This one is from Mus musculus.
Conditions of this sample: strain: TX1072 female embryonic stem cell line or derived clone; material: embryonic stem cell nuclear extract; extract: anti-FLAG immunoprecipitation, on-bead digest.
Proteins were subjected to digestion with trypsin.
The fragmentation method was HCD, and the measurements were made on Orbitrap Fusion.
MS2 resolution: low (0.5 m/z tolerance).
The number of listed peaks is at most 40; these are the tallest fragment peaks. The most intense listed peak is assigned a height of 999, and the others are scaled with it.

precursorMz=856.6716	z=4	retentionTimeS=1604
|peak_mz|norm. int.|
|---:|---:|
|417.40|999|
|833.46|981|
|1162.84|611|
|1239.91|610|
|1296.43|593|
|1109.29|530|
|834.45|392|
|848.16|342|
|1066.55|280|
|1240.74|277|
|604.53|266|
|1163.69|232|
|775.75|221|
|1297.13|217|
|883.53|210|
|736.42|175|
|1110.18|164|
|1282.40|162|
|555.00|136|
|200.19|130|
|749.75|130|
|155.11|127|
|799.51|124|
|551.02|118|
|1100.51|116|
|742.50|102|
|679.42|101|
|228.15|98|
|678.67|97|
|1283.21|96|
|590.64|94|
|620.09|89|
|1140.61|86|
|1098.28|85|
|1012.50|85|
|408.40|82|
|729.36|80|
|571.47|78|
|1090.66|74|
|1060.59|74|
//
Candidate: NLSYHVHKEVPGADRYQEAEPGIPGSTTSQR
Probability: 90%
Runners-up: nothing close
Elemental formula: C147H227N45O50; Precursor error: -0.9 ppm; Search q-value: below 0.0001; Protein match: Splicing regulator ARVCF (Arvcf, P98203)
Fragment annotation: y6+ at 679.42 | y7+ at 736.42 | y8+ at 833.46 | y8++ at 417.40 | y11+ at 1100.51 | y11++ at 551.02 | y20++ at 1060.59 | y21++ at 1109.29 | y29+++ at 1066.55 | b2+ at 228.15 | b9++ at 555.00 | b10++ at 604.53 | b19++ at 1098.28 | b20++ at 1162.84 | b20+++ at 775.75 | b22++ at 1239.91 | b23++ at 1296.43 | b28+++ at 1012.50 | b9-H2O+ at 1090.66 | a2+ at 200.19 | y8+ M+1 at 834.45